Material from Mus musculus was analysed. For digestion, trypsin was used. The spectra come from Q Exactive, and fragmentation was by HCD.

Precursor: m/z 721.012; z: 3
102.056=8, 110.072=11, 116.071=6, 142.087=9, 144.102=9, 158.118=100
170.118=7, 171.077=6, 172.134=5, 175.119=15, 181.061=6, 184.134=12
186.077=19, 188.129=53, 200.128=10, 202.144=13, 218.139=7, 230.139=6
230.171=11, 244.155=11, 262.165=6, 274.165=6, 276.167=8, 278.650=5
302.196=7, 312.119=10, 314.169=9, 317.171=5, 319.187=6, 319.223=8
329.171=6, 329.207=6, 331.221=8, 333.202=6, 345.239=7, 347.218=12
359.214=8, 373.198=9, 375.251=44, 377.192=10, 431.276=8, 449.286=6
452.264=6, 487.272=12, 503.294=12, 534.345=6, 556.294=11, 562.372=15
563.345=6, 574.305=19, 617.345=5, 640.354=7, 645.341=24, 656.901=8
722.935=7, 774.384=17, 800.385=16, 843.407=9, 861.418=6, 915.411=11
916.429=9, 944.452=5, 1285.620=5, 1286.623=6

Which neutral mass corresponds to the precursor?
By the relation M = (m/z − 1.00728) × 3, M is 2160.014 Da.

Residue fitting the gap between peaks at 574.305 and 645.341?
With a residue mass of 71.037, alanine (A) matches the gap of 71.036.

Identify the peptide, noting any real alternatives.
[+229.1629]-EQSAESTANVDC[+57.0215]HQVTR
Match probability: 0.99

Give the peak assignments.
| m/z | ion |
|---|---|
| 102.056 | E immonium |
| 110.072 | H immonium |
| 175.119 | y1 |
| 230.171 | intact tag |
| 276.167 | y2 |
| 331.221 | a1 |
| 359.214 | b1 |
| 487.272 | b2 |
| 503.294 | y4 |
| 556.294 | b3-18 |
| 574.305 | b3 |
| 617.345 | a4 |
| 640.354 | y5 |
| 645.341 | b4 |
| 774.384 | b5 |
| 800.385 | y6 |
| 843.407 | b6-18 |
| 861.418 | b6 |
| 915.411 | y7 |
| 944.452 | b7-18 |

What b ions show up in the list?
b1, b2, b3, b4, b5 and b6.